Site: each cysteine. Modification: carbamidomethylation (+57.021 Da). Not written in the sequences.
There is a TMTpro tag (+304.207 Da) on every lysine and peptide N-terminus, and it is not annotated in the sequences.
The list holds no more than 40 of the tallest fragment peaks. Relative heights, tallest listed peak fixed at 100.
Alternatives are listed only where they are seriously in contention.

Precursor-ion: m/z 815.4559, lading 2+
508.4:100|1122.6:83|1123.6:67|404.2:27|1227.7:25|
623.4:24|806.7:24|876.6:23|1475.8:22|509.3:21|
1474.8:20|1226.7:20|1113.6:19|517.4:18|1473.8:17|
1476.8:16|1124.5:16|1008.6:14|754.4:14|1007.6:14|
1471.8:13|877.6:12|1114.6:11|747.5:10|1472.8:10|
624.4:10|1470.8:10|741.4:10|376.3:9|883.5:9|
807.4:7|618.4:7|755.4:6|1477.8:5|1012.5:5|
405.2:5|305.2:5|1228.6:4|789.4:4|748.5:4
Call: VITEEMN[Deamidated]GK (firm, 99%)
Molecular formula: C58[13C]14H122N12[15N]4O23S | Protein's organism: Homo sapiens | Neutral mass: 1628.897 Da
Peak assignments: 376.3 a1+ | 404.2 b1+ | 405.2 b1+ iso1 | 508.4 y2+ | 509.3 y2+ iso1 | 517.4 b2+ | 618.4 b3+ | 623.4 y3+ | 624.4 y3+ iso1 | 747.5 b4+ | 748.5 b4+ iso1 | 754.4 y4+ | 755.4 y4+ iso1 | 806.7 precursor-H2O++ | 807.4 precursor-NH3++ | 876.6 b5+ | 877.6 b5+ iso1 | 883.5 y5+ | 1007.6 b6+ | 1012.5 y6+ | 1113.6 y7+ | 1114.6 y7+ iso1 | 1122.6 b7+ | 1123.6 b7+ iso1 | 1226.7 y8+

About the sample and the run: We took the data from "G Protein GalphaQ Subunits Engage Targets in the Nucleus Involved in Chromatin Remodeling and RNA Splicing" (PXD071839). The origin of the sample is Homo sapiens. Conditions of this sample: strain: HEK293A; material: cells; extract: streptavidin pulldown of biotinylated proteins; multiplexed conditions: Galphaq(Q209L)-TurboID, Galphaq(wild type)-TurboID, TurboID-CaaX control. Enzyme: trypsin. Instrument and fragmentation method: Orbitrap Fusion, CID. Fragment tolerance: 0.5 m/z.